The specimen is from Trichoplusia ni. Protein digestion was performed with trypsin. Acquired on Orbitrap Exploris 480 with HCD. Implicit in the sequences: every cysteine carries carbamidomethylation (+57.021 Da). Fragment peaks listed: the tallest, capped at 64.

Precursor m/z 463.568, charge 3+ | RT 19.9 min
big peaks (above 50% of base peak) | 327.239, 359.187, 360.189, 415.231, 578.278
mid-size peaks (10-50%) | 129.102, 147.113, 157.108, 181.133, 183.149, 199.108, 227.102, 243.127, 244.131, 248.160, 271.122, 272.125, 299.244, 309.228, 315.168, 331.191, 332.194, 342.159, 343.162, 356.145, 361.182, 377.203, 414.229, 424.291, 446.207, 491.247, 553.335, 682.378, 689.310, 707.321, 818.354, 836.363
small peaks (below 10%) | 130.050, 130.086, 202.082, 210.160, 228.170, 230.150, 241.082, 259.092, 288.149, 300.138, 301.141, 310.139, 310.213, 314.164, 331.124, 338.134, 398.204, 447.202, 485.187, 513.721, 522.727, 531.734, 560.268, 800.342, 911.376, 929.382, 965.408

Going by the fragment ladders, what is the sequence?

Charge 3+ and m/z 463.568 put the neutral mass of the precursor at 1387.682 Da.

From a start of water plus a proton (19.018), the y ions read from the C-terminal end:
y1 147.113: +128.095 = K
y2 248.160: +101.047 = T
y3 377.203: +129.043 = E
y4 491.247: +114.044 = N
y5 578.278: +87.031 = S
y6 707.321: +129.043 = E
y7 836.363: +129.042 = E
y8 965.408: +129.045 = E
Gap between the last y ion and the whole peptide (MH+): 423.28 = an unassigned stretch

From the N-terminus, the b series, with one proton (1.007) as its origin:
b2 228.170: +227.163 = tentatively K + V, order unknown
b3 327.239: +99.069 = V
b4 424.291: +97.052 = P
b5 553.335: +129.044 = E
b6 682.378: +129.043 = E

These singly charged ions give only part of the sequence: {227.163}VPEEESNETK.

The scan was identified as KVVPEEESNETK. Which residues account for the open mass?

227.163 = KV (calculated 227.163)
Peptide mass: 1387.683 Da (calculated).

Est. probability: 0.99
Explained peaks: 327.239 (b(3)), 578.278 (y(5)), 707.321 (y(6)), 248.160 (y(2)), 129.102 (y(1)-H2O), 553.335 (b(5)), 227.102 (int(PE)), 356.145 (int(PEE)), 424.291 (b(4)), 309.228 (b(3)-H2O), 836.363 (y(7)), 689.310 (y(6)-H2O), 682.378 (b(6)), 147.113 (y(1)), 299.244 (a(3)), 199.108 (int(PE-CO)), 491.247 (y(4)), 818.354 (y(7)-H2O), 377.203 (y(3)), 241.082 (int(EE-H2O)), 310.213 (b(3)-NH3), 202.082 (int(SN)), 531.734 (y(9)(2+)), 130.086 (y(1)-NH3), 522.727 (y(9)-H2O(2+)), 210.160 (b(2)-H2O), 338.134 (int(PEE-H2O)), 259.092 (int(EE)), 485.187 (int(PEEE)), 331.124 (int(ESN)), 965.408 (y(8)), 230.150 (y(2)-H2O), 560.268 (y(5)-H2O), 228.170 (b(2))